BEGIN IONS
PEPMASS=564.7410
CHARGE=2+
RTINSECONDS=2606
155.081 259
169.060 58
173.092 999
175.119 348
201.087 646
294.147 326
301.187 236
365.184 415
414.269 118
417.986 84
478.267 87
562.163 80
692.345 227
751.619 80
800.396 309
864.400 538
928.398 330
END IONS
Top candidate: AEGDM(+15.99)MLAM(+15.99)K
Probability correct: 55%
Other candidates: AEGDMM(+15.99)LAM(+15.99)K (30%)
The doubt is over which residue is modified.
Protein: SCP2 domain-containing protein (PA1830, Q9I2R5); Protein positions: 88-97; Species: Pseudomonas aeruginosa; Precursor neutral mass: 1127.467 Da
Peak annotations under the best match: a2 (173.09); b2 (201.09); y2 (294.15); y3-CH4SO (301.19); y3 (365.18); y4-CH4SO (414.27); y4 (478.27); y6-CH4SO (692.35); y8 (928.40)

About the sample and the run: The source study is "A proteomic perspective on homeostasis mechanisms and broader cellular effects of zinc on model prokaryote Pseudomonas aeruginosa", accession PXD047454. Sample source (organism): Pseudomonas aeruginosa PAO1. Experimental condition: material: cells; medium: M9 minimal medium; time: 16 h (mid-log phase). Digestion protease: trypsin. Measurements were performed with Q Exactive as the instrument.